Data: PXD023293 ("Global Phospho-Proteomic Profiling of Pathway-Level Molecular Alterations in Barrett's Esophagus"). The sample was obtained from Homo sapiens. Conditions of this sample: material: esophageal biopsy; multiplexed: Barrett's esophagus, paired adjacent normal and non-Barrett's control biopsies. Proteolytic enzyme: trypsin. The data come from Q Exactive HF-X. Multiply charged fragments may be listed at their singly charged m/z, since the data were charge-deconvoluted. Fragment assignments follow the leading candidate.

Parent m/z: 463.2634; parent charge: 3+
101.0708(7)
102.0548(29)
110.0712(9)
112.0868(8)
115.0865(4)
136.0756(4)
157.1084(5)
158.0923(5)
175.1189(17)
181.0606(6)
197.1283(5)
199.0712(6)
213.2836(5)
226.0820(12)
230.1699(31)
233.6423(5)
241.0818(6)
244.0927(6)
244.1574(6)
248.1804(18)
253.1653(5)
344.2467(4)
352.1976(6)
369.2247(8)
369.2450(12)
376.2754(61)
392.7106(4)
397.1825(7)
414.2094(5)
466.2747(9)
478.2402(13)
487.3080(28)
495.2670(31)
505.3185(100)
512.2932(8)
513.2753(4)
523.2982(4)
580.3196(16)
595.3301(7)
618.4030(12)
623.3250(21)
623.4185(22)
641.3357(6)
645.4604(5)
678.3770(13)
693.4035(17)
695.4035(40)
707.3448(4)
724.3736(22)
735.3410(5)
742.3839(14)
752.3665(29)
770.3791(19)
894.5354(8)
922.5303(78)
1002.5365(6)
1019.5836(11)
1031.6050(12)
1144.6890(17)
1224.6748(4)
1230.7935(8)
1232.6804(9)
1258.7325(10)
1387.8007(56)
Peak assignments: [(505.3185, "y2"), (376.2754, "y1"), (495.2670, "b4-H2O"), (230.1699, "intact tag"), (102.0548, "a1"), (752.3665, "b6-H2O"), (487.3080, "y2-H2O"), (623.3250, "b5-H2O"), (770.3791, "b6"), (1144.6890, "y7"), (742.3839, "a6"), (618.4030, "y3"), (1031.6050, "y6"), (226.0820, "b2-H2O"), (1258.7325, "y8"), (512.2932, "int NLRQ"), (112.0868, "R-NH3 immonium"), (101.0708, "Q immonium"), (244.1574, "y2-H2O++"), (641.3357, "b5"), (244.0927, "b2"), (414.2094, "int RQE"), (253.1653, "y2++"), (513.2753, "b4")]
Putative IDs: {"ENLRQEIEK[TMT6plex]": 0.99}
PTMs: a TMT 6/10/11-plex tag on K9 | Monoisotopic mass: 1386.7670 Da | Backbone bonds with an ion: 8 of 8 | Organism: Homo sapiens | Observed mass: 1386.768 Da